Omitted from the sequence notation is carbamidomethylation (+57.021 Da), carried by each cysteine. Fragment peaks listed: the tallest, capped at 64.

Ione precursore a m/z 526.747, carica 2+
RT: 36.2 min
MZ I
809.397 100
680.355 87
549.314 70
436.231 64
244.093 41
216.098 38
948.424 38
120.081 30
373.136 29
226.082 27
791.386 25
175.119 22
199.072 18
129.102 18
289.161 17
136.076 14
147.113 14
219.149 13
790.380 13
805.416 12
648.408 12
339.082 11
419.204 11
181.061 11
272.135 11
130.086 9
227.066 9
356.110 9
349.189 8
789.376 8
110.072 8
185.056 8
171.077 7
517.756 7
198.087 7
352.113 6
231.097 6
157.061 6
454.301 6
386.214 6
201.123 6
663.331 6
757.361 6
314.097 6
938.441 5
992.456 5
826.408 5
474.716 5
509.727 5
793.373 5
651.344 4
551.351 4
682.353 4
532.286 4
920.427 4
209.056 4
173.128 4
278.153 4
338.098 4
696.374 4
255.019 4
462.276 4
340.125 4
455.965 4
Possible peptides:
* NEEMLFNR [confident]
PTMs: none | Elemental formula: C44H69N13O15S | Matched intensity: 63% | Protein match: Carboxypeptidase A2 (CPA2, P48052) | Species: Homo sapiens | Precursor neutral mass: 1051.479 Da
Assignments: 120.081 is immonium F, 175.119 is y1, 216.098 is a2, 226.082 is b2-H2O, 227.066 is b2-NH3, 244.093 is b2, 272.135 is y2-NH3, 289.161 is y2, 356.110 is b3-NH3, 373.136 is b3, 419.204 is y3-NH3, 436.231 is y3, 532.286 is y4-NH3, 549.314 is y4, 663.331 is y5-NH3, 680.355 is y5, 791.386 is y6-H2O, 809.397 is y6, 920.427 is y7-H2O, 938.441 is y7

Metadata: Sample: Homo sapiens. The peptide ions were fragmented by HCD.